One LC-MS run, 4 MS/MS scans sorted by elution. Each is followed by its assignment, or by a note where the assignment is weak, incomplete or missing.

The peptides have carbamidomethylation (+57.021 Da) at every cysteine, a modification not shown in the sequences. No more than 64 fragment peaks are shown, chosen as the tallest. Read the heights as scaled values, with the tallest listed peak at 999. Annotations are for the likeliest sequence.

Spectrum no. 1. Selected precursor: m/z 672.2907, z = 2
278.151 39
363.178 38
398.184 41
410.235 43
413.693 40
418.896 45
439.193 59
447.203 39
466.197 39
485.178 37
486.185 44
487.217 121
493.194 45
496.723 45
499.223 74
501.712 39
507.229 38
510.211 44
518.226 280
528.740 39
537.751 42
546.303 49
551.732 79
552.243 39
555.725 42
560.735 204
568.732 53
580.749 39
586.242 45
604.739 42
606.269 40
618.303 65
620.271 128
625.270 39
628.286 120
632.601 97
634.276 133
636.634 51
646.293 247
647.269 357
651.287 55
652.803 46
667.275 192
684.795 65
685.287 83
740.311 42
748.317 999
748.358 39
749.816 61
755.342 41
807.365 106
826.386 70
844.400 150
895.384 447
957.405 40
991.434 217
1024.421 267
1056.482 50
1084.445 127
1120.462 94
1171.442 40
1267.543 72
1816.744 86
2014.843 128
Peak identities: none
Proposed peptide: not identified
Precursor neutral mass: 1342.567 Da

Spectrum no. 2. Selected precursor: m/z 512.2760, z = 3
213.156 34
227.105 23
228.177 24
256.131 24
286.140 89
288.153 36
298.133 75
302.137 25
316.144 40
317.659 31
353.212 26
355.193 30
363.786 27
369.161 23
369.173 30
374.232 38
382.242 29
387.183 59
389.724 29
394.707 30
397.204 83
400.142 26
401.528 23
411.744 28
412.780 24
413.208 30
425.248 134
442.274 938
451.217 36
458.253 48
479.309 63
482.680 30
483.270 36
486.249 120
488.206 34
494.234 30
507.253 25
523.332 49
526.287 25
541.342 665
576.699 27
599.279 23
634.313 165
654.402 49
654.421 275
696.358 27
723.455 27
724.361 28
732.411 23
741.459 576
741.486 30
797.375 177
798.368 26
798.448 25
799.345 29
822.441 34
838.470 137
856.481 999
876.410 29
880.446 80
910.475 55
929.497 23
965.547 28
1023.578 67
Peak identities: none
Proposed peptide: unassigned
Precursor neutral mass: 1533.806 Da

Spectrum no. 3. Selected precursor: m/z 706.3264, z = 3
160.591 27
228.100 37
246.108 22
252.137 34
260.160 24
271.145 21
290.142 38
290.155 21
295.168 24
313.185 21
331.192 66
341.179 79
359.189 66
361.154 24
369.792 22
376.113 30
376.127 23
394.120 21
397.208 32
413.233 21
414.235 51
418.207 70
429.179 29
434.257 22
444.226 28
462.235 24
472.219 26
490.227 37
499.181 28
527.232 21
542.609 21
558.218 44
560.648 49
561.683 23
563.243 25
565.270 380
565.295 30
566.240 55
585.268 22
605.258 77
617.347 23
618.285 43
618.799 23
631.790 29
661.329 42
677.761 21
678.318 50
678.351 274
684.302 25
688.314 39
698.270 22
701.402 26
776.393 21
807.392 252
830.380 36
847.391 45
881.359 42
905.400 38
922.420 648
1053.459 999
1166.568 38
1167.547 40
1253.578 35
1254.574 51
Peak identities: none
Proposed peptide: no reliable match
Precursor neutral mass: 2115.957 Da
Some peaks fit a peptide that may have been co-isolated: ASSIMDELFQDR, 2+, precursor 706.33. Ions: b3 at 246.108, y3 at 418.207, y4 at 565.270, b6 at 605.258, b8 at 847.391, y10 at 1253.578

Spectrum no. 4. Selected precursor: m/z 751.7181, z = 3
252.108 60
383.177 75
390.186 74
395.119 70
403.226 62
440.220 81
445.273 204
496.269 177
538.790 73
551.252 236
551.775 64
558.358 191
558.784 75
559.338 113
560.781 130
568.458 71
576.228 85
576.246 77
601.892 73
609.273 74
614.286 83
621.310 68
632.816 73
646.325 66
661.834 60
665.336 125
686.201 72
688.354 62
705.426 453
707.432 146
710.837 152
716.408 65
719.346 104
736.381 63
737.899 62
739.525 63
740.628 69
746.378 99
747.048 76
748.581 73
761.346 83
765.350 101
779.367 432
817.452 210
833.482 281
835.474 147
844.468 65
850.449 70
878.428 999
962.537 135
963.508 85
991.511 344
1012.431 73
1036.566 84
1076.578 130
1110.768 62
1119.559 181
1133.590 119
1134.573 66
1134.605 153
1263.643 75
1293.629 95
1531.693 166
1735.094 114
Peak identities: none
Proposed peptide: no peptide assigned
Precursor neutral mass: 2252.132 Da

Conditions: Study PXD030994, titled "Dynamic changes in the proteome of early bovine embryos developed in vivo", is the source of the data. The sample comes from Bos taurus. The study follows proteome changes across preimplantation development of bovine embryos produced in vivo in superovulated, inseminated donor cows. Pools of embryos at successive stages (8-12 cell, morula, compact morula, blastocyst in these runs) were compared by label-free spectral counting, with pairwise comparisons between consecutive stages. The peptides result from digestion with trypsin. For these measurements the instrument was timsTOF Pro.